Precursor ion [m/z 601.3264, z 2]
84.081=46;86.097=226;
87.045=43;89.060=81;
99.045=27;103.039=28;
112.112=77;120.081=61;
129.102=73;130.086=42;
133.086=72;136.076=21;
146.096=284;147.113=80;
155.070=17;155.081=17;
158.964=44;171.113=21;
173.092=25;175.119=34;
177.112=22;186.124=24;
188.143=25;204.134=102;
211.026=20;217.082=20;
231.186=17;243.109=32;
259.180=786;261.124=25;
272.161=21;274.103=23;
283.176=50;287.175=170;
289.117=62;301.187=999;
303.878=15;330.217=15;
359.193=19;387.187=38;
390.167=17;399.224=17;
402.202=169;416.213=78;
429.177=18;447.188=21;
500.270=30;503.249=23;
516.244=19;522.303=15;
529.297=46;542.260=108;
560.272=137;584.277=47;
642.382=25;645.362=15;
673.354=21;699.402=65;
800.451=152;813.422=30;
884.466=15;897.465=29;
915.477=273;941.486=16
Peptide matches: {"[+26.0157]-LFDTGLLDPGK": "90%"}
PTMs: an acetaldehyde adduct on the N-terminus
Monoisotopic mass: 1200.6390 Da
Intensity explained: 78%
Backbone bonds with an ion: 9 of 10
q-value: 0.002
Protein: Blue (Type 1) copper domain-containing protein (NVIE_029580, A0A060HUZ2)
Protein positions: 129-139
Species: Nitrososphaera viennensis
Order not fixed by the main ion series: L1-F2
Ion assignments: Imm-K-NH3 = 84.08, Imm-L/I = 86.10, a1 = 112.11, Imm-F = 120.08, y1-H2O = 129.10, y1-NH3 = 130.09, y1 = 147.11, int. PG = 155.08, int. GL = 171.11, y2-H2O = 186.12, y2 = 204.13, int. DT = 217.08, a2 = 259.18, int. TGL = 272.16, int. DTG = 274.10, y3-H2O = 283.18, b2 = 287.18, y3 = 301.19, int. DTGL = 387.19, int. GLLD = 399.22, b3 = 402.20, y4 = 416.21, b4 = 503.25, y5 = 529.30, b5-H2O = 542.26, b5 = 560.27, y6 = 642.38, a6 = 645.36, b6 = 673.35, y7 = 699.40, y8 = 800.45, y9-H2O = 897.47, y9 = 915.48

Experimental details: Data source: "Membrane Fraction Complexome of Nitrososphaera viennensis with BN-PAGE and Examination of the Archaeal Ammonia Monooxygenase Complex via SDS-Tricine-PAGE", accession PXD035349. Sampled organism(s): Nitrososphaera viennensis EN76. Experimental condition: strain: EN76; material: membrane fraction; medium: freshwater medium with ammonium chloride and pyruvate; setting: continuous bioreactor culture; extract: n-dodecyl-beta-D-maltoside solubilised membrane proteins, gel bands. Digestion of the proteins employed trypsin. MS instrument: Q Exactive HF. The peak lists were processed by MaxQuant, which moves fragments of known charge to their 1+ m/z.